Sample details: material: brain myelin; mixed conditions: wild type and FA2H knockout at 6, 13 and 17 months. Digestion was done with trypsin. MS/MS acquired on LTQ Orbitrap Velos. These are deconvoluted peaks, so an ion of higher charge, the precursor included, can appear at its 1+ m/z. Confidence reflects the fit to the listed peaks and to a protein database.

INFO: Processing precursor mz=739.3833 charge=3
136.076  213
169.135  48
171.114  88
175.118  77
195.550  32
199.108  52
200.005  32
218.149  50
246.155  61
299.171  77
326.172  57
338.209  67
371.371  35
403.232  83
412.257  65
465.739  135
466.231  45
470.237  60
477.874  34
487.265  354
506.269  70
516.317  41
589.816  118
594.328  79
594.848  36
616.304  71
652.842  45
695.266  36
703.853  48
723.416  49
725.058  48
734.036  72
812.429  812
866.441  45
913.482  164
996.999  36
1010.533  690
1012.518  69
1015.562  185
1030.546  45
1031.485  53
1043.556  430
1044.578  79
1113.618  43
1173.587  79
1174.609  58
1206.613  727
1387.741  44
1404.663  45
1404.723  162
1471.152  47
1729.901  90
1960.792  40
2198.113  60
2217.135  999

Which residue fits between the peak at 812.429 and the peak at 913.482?
A gap of 101.053 fits threonine (T), residue mass 101.048.

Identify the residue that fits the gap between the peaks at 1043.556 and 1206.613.
Observed 163.057, residue mass 163.063, matched to tyrosine (Y).

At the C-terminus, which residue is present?
Arginine, written R.

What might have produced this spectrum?
1. [TMT6plex]-DRPC[Propionamide]SAIYPTPVEPSQR: 99%

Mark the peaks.
175.118	y1
487.265	y4
616.304	y5
812.429	y7
913.482	y8
1010.533	y9
1173.587	y10
465.739	b6 2+
1043.556	b7
1206.613	b8
1404.723	b10
1729.901	b13
470.237	y4-NH3
1012.518	b16-H2O 2+
1015.562	a7
171.114	int. PT-CO
199.108	int. PT
326.172	int. PVE
136.076	imm. Y

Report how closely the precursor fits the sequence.
Theoretical m/z 739.3826; mass error +1.0 ppm.